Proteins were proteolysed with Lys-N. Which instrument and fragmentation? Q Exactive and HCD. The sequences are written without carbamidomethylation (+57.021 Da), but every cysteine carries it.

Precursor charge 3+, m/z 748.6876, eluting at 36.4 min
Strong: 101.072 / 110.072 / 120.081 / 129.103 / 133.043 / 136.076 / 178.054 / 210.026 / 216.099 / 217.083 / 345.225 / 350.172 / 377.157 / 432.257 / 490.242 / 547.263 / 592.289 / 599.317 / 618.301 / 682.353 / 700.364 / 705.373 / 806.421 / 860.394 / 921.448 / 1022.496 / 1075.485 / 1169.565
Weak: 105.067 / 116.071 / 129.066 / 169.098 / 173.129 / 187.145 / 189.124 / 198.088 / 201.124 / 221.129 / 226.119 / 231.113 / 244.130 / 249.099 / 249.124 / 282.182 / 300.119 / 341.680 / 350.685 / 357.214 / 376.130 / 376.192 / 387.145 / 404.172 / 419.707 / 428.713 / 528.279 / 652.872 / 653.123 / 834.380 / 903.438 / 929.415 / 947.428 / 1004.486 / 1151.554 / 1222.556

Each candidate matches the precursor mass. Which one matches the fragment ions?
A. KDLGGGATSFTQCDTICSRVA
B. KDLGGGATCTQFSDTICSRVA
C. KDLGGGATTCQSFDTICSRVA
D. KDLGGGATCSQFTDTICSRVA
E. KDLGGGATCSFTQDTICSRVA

D fits best.

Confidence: 99%
Annotated peaks: {"101.072": "immonium Q", "120.081": "immonium F", "129.066": "internal-GA", "133.043": "immonium C(cam)", "189.124": "y2", "198.088": "internal-SQ-H2O", "216.099": "internal-SQ", "217.083": "internal-TD", "221.129": "internal-FT-CO", "226.119": "b2-H2O", "231.113": "internal-FT-H2O", "244.130": "b2", "249.124": "internal-FT", "341.680": "b8-H2O(2+)", "345.225": "y3", "350.685": "b8(2+)", "357.214": "b3", "376.130": "internal-CSQ", "404.172": "internal-CSR", "432.257": "y4", "528.279": "b6", "592.289": "y5", "599.317": "b7", "682.353": "b8-H2O", "700.364": "b8", "705.373": "y6", "806.421": "y7", "860.394": "b9", "903.438": "y8-H2O", "921.448": "y8", "929.415": "b10-H2O", "947.428": "b10", "1004.486": "y9-H2O", "1022.496": "y9", "1075.485": "b11", "1151.554": "y10-H2O", "1169.565": "y10", "1222.556": "b12"}